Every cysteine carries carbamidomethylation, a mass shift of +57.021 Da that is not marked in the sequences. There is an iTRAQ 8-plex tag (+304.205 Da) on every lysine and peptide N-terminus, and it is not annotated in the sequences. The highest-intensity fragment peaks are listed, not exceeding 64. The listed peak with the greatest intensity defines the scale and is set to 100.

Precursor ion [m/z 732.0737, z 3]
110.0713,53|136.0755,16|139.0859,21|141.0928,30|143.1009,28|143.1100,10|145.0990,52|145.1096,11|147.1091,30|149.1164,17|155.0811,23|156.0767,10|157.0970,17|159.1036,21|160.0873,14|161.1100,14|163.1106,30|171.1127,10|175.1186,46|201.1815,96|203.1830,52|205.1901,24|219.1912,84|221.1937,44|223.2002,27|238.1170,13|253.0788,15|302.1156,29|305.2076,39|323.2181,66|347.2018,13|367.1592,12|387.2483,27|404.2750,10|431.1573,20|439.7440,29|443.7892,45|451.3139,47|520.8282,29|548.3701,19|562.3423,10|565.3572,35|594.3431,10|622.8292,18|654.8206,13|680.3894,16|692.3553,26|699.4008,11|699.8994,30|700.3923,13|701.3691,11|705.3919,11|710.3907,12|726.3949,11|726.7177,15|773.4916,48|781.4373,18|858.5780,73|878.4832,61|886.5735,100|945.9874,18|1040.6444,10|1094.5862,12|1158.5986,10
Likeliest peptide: RVAAALPGM[Oxidation]EPTDNK [0.99]
Error: -2.0 ppm
Bonds covered: 9 of 14
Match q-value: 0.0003
Neutral mass: 2193.199 Da
Annotation: b6 886.5735; a6 858.5780; y5 878.4832; b5 773.4916; y1 451.3139; b6++ 443.7892; y2 565.3572; b8++ 520.8282; int. PGM[Oxidation] 302.1156; y5++ 439.7440; b5++ 387.2483; int. PGM[Oxidation]E 431.1573; y4 781.4373; y3 680.3894; y9++ 654.8206; p-NH3+++ 726.3949; b8 1040.6444; b9++ 594.3431

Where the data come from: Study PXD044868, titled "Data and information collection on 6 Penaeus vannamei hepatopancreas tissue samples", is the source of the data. Species: Penaeus vannamei. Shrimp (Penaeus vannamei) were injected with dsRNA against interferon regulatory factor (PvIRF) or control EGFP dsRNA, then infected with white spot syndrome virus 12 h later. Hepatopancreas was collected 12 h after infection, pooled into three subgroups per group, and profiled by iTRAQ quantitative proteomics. The sample: material: hepatopancreas; treatment: white spot syndrome virus infection; time: 12 h post infection. The protease here was trypsin. Instrument used: Q Exactive HF.